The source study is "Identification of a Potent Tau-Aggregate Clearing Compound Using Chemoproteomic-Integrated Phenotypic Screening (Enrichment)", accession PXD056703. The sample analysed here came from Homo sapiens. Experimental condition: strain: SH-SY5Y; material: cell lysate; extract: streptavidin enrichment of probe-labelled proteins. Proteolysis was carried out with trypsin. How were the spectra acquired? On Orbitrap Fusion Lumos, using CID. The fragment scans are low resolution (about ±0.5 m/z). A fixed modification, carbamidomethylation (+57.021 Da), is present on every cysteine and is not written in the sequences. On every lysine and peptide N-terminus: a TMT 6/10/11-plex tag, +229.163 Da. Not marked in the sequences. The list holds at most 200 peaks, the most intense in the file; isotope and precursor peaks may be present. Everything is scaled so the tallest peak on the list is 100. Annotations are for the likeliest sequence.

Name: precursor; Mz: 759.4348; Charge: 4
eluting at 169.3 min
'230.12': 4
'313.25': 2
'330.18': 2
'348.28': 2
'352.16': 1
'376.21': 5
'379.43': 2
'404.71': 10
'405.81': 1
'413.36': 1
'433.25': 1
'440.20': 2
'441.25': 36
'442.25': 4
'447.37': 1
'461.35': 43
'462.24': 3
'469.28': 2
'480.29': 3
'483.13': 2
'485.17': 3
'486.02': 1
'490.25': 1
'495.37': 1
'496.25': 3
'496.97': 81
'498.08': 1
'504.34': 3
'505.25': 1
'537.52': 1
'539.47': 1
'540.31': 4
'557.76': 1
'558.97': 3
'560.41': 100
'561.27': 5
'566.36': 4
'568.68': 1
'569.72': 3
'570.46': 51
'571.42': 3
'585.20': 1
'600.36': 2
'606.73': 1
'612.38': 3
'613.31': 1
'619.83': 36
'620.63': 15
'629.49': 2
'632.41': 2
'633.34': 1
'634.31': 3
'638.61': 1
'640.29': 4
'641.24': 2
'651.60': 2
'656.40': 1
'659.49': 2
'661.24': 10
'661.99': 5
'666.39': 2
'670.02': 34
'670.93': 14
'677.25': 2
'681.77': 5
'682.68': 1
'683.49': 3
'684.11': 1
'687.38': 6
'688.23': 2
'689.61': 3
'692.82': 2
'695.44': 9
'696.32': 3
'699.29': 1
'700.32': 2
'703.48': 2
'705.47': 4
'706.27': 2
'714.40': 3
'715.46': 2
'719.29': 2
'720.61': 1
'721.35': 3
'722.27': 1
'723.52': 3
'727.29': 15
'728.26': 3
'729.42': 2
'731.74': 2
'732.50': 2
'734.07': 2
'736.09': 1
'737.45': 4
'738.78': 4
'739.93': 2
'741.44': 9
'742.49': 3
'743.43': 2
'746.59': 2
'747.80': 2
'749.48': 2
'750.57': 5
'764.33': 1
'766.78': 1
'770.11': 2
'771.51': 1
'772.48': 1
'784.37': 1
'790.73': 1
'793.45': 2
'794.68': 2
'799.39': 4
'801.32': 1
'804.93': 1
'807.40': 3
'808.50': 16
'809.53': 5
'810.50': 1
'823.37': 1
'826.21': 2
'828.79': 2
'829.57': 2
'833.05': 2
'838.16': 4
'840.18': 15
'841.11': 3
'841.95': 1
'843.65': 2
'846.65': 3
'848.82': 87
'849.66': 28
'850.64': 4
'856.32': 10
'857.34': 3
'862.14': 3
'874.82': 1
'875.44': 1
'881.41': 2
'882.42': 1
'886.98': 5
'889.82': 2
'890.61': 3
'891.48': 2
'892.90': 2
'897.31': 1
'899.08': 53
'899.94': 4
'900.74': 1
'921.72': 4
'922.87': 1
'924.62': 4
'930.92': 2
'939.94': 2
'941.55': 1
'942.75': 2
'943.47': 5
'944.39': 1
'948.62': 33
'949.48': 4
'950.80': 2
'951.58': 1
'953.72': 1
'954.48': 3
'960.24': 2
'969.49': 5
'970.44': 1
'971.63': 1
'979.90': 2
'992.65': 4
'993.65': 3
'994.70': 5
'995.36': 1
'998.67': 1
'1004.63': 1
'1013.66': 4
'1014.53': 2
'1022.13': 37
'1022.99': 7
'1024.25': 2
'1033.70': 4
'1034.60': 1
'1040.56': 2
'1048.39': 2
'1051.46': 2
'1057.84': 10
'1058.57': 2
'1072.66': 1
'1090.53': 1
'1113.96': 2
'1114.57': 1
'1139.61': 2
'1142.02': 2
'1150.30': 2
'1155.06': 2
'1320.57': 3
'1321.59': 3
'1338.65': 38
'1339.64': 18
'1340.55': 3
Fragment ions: 480.29 = y4+, 640.29 = y5+ +C, 727.29 = y6+ +S, 856.32 = y7+ +E, 969.49 = y8+ +L, 1338.65 = y12+, 670.02 = y12++, 899.08 = y14++ +TK, 948.62 = y15++ +V, 1022.13 = y16++ +F, 1057.84 = y17++ +A, 695.44 = b5+, 808.50 = b6+ +L, 404.71 = b6++, 461.35 = b7++ +L, 992.65 = b8+ +A, 496.97 = b8++, 1139.61 = b9+ +F, 570.46 = b9++, 619.83 = b10++ +V, 1033.70 = b16++, 376.21 = y3-NH3+, 661.24 = y12-NH3++ or y12-H2O++, 840.18 = b12-H2O++ or y13-NH3++, 848.82 = y13++ or b12++, 641.24 = y5+ iso1, 696.32 = b5+ iso1, 728.26 = y6+ iso1, 809.53 = b6+ iso1, 857.34 = y7+ iso1, 970.44 = y8+ iso1, 993.65 = b8+ iso1, 1339.64 = y12+ iso1
Possible peptides:
1) ALAPLLLAFVTKPNSALESCSFAR: 99%
PTMs: only the fixed ones | Formula: C133[13C]8H230N32[15N]2O37S | Calculated monoisotopic mass: 3033.7091 Da | Error: +0.3 ppm | Intensity explained: 54% | Observed mass: 3033.710 Da